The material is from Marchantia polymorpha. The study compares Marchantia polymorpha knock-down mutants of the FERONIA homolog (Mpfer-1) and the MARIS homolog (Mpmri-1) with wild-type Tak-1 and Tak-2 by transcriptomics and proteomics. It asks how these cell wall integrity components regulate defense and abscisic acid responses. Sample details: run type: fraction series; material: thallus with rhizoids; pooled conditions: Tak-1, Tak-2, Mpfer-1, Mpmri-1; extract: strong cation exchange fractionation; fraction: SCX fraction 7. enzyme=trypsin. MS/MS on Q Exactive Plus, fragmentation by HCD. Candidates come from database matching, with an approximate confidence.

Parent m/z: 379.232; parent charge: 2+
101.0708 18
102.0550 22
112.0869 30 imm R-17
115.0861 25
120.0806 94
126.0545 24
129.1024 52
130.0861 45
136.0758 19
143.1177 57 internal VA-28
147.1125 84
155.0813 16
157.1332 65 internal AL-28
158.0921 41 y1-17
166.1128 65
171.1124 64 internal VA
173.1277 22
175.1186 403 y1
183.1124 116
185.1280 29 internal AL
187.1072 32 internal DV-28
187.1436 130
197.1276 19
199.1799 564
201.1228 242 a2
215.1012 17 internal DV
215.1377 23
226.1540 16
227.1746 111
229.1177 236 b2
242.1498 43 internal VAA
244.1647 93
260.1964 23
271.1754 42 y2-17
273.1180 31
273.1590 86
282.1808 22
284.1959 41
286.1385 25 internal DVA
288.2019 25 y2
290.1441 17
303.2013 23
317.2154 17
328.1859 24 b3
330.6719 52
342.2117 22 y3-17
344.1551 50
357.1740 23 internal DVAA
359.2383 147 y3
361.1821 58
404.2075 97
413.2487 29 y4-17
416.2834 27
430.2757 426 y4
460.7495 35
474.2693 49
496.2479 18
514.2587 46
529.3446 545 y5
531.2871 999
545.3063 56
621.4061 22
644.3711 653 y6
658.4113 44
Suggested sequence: LDVAALR 0.50; else IDVAALR 0.50